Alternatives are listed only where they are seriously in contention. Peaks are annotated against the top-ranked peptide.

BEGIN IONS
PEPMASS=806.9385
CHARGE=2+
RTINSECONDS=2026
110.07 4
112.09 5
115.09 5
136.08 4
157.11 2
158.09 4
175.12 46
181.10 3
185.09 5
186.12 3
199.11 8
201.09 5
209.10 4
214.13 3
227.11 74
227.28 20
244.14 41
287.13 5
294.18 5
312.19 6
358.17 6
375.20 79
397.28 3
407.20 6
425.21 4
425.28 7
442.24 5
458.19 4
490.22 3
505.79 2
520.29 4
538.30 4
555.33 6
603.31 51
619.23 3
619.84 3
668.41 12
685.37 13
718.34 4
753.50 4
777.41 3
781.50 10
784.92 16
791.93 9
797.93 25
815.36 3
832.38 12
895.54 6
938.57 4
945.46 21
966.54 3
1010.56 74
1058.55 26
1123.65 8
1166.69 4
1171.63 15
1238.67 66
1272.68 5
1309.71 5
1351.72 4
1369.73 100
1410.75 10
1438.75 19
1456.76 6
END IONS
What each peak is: 175.12 y1 | 375.20 y3 | 490.22 y4 | 603.31 y5 | 718.34 y6 | 832.38 y7 | 945.46 y8 | 1058.55 y9 | 1171.63 y10 | 1272.68 y11 | 1369.73 y12 | 685.37 y12++ | 244.14 b2 | 442.24 b4 | 555.33 b5 | 668.41 b6 | 781.50 b7 | 895.54 b8 | 1010.56 b9 | 505.79 b9++ | 1123.65 b10 | 1238.67 b11 | 619.84 b11++ | 1309.71 b12 | 1438.75 b13 | 157.11 y1-H2O | 158.09 y1-NH3 | 287.13 y2-NH3 | 358.17 y3-NH3 | 815.36 y7-NH3 | 1351.72 y12-H2O | 227.11 b2-NH3 | 425.21 b4-NH3 | 538.30 b5-NH3 | 753.50 a7 | 797.93 precursor-H2O++ | 181.10 int. PT-H2O | 199.11 int. PT | 201.09 int. AE | 294.18 int. PTI-H2O | 312.19 int. PTI | 425.28 int. PTII | 458.19 int. NDLD | 112.09 imm R-NH3
Match: SRPTIIINDLDAER
Conf.: 99%
Molecular formula: C68H117N21O24 | Calculated monoisotopic mass: 1611.8580 Da | Backbone bonds with an ion: 12 of 13 | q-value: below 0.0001 | Measured neutral mass: 1611.862 Da

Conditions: enzyme=trypsin. The fragmentation method was HCD.